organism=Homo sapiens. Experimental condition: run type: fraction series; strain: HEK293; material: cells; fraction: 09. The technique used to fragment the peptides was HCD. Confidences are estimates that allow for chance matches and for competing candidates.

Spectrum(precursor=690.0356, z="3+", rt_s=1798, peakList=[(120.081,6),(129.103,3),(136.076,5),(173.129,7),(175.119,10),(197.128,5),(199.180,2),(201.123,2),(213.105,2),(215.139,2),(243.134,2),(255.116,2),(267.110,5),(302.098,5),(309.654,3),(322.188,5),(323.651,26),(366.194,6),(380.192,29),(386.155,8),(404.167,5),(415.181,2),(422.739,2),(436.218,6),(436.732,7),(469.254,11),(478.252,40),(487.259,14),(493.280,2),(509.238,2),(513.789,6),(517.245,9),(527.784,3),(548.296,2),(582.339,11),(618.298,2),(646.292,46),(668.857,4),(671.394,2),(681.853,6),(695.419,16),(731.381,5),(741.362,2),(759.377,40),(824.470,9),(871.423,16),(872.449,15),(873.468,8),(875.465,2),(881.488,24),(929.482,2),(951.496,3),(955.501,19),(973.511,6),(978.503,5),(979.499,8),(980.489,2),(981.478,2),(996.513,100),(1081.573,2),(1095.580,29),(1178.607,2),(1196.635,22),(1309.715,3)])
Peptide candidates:
* HEHIEILTVN(+0.98)GELLFFR, 99%
Modified residues: deamidation on N10
Calculated monoisotopic mass: 2067.0789 Da
Precursor error: +2.9 ppm
Matched intensity: 83%
From protein: Malignant T-cell-amplified sequence 1 (MCTS1, Q9ULC4)
Position in protein: 56-72
Organism: Homo sapiens
Stretches of unproven order: H1-E2
Fragment annotation: 120.081 Imm-F | 173.129 int TV-28 | 175.119 y1 | 197.128 int LT-18 | 201.123 int TV | 215.139 int LT | 243.134 int IE | 267.110 b2 | 302.098 int N(+0.98)GE | 322.188 y2 | 323.651 b5^2 | 380.192 b6^2 | 386.155 b3-18 | 404.167 b3 | 415.181 int N(+0.98)GEL | 436.732 b7^2 | 469.254 y3 | 478.252 b8-18^2 | 487.259 b8^2 | 493.280 int HIEI | 509.238 int EHIE | 517.245 b4 | 527.784 b9-18^2 | 548.296 y9^2 | 582.339 y4 | 618.298 a5 | 646.292 b5 | 695.419 y5 | 731.381 a6 | 741.362 b6-18 | 759.377 b6 | 824.470 y6 | 881.488 y7 | 955.501 b8-18 | 973.511 b8 | 978.503 y8-18 | 996.513 y8 | 1095.580 y9 | 1178.607 y10-18 | 1196.635 y10 | 1309.715 y11